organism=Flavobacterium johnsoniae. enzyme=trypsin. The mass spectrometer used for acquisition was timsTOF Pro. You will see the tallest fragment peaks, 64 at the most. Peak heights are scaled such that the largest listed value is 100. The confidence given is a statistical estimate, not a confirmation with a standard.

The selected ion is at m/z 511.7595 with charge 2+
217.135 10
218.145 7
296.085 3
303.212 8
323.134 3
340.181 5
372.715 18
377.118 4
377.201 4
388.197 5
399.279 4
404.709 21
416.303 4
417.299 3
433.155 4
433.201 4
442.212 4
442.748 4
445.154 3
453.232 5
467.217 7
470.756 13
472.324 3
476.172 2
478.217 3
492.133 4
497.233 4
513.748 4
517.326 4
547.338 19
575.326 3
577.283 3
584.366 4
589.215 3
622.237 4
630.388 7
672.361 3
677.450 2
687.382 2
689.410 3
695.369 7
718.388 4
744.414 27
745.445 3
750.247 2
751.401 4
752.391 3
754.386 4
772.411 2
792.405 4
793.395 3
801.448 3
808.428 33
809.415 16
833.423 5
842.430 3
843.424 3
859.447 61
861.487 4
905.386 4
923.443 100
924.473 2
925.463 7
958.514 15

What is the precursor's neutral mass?
Result 1021.504 Da; calc: (m/z − 1.00728) × 2.

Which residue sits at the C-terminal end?
Residue: arginine (R).

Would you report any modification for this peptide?
Yes: oxidation on M5.

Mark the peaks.
y2 = 303.212, y7-CH4SO++ = 372.715, y7++ = 404.709, y3 = 416.303, b5 = 476.172, y4 = 547.338, b6-H2O = 589.215, y7-CH4SO = 744.414, y6 = 751.401, y7 = 808.428, y8-CH4SO = 859.447, y8 = 923.443

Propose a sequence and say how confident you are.
VDGGM[Oxidation]MLKR (98%)

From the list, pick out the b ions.
b5.

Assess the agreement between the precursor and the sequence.
Calculated m/z: 511.7597; error: -0.4 ppm.

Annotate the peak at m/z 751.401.
That's y6 at m/z 751.401, in other words the last 6 residues (GMMLKR), charge 1+.